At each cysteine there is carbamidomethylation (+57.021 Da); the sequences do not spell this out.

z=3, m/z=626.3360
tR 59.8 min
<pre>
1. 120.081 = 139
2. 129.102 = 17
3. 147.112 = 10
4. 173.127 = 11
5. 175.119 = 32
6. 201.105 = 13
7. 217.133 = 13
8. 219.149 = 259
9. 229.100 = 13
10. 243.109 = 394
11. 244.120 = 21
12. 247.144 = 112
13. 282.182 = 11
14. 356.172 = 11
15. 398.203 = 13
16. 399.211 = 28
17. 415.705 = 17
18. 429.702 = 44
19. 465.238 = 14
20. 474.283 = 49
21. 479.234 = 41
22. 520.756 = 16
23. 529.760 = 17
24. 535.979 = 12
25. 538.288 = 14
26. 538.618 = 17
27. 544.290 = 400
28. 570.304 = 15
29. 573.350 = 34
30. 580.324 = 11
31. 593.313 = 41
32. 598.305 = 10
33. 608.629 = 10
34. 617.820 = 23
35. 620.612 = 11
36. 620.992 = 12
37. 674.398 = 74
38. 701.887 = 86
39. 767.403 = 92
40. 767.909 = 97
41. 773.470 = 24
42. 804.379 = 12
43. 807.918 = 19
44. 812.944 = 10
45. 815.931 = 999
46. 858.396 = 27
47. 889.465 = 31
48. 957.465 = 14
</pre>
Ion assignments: 175.119 [y1]; 474.283 [y3]; 573.350 [y4]; 674.398 [y5]; 773.470 [y6]; 701.887 [y10++]; 767.403 [y11++]; 815.931 [y12++]; 544.290 [y12+++]; 889.465 [y13++]; 593.313 [y13+++]; 247.144 [b2]; 957.465 [b7]; 479.234 [b7++]; 219.149 [a2]; 201.105 [internal PM-CO]; 229.100 [internal PM]; 858.396 [internal PMYRYF]; 120.081 [immonium F]; 767.909 [y11++ isotope]
Proposed peptide: VFPMYRYFVTVWLR (99%)
Molecular formula: C94H133N21O18S; Matched intensity: 76%; Neutral mass: 1875.986 Da; Stretches of unproven order: Y5-Y7, W12-L13

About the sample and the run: Conditions of this sample: run type: standard. Spectra were acquired by HCD fragmentation. Material: synthetic peptides.